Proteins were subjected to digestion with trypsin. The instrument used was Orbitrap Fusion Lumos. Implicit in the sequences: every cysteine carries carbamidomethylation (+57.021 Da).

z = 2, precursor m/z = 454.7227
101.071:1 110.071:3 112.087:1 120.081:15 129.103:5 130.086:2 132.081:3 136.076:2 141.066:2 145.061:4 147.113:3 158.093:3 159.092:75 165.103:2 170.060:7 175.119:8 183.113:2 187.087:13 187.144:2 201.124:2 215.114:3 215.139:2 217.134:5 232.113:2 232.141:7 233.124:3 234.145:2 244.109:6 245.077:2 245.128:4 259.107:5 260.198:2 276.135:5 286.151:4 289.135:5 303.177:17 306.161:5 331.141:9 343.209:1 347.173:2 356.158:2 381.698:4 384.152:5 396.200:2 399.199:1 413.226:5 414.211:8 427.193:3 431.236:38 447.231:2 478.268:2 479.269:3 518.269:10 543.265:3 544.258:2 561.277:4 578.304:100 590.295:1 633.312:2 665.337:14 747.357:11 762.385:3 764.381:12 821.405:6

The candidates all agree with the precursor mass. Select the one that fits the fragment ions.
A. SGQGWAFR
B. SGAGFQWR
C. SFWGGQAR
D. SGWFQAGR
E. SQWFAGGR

D, namely SGWFQAGR. Looking at matched b and y ions, we get 4 for A, 5 for B, 3 for C, 9 for D and 4 for E.

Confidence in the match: 0.99
Peak assignments: y1 +R (175.12) | y2 +G (232.14) | y3 +A (303.18) | y4 +Q (431.24) | y5 +F (578.30) | y6 +W (764.38) | y7 +G (821.41) | b2 +SG (145.06) | b3 +W (331.14) | y1-17 (158.09) | y2-17 (215.11) | y3-17 (286.15) | y4-18 (413.23) | y4-17 (414.21) | y5-17 (561.28) | y6-17 (747.36) | internal GW (244.11) | internal FQ (276.14) | internal FQA (347.17) | imm. Q (101.07) | imm. R-17 (112.09) | imm. F (120.08) | imm. W (159.09)
Another precursor seems to contribute: FPFAANSR, 2+, precursor 455.23. Ions: b2 (245.13) | y4 (447.23) | y5 (518.27) | y6 (665.34) | y7 (762.39)